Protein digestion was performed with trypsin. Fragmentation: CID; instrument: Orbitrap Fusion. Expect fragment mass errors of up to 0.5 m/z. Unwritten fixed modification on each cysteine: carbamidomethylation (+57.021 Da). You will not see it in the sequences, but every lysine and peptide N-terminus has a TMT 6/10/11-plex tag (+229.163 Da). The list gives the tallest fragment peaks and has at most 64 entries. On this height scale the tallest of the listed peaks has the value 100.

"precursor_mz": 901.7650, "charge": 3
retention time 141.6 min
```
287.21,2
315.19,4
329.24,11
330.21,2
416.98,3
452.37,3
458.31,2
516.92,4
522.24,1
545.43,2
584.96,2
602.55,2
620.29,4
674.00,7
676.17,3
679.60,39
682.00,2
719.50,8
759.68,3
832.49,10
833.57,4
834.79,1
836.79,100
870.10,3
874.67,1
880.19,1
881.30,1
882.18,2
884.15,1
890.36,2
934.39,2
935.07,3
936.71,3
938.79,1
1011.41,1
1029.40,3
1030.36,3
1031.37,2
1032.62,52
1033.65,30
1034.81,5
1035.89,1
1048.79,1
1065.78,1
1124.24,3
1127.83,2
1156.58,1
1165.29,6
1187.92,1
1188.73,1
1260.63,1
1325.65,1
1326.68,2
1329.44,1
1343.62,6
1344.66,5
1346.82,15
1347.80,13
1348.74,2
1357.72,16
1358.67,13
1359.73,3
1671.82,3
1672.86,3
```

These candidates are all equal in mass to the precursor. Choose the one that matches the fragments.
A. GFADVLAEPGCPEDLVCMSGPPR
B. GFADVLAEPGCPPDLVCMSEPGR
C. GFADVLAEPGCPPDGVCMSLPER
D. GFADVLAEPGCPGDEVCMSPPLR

B (GFADVLAEPGCPPDLVCMSEPGR).

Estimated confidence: 0.99
Matched peaks:
m/z 329.24: y(3)+
m/z 458.31: y(4)+
m/z 1260.63: y(11)+
m/z 1357.72: y(12)+
m/z 679.60: y(12)++
m/z 759.68: y(13)++
m/z 1671.82: y(15)+
m/z 836.79: y(15)++
m/z 936.71: y(17)++
m/z 620.29: b(4)+
m/z 719.50: b(5)+
m/z 832.49: b(6)+
m/z 452.37: b(7)++
m/z 1032.62: b(8)+
m/z 516.92: b(8)++
m/z 1346.82: b(11)+
m/z 674.00: b(11)++
m/z 833.57: b(6)+ isotope
m/z 1033.65: b(8)+ isotope
m/z 1347.80: b(11)+ isotope
m/z 1358.67: y(12)+ isotope
m/z 1672.86: y(15)+ isotope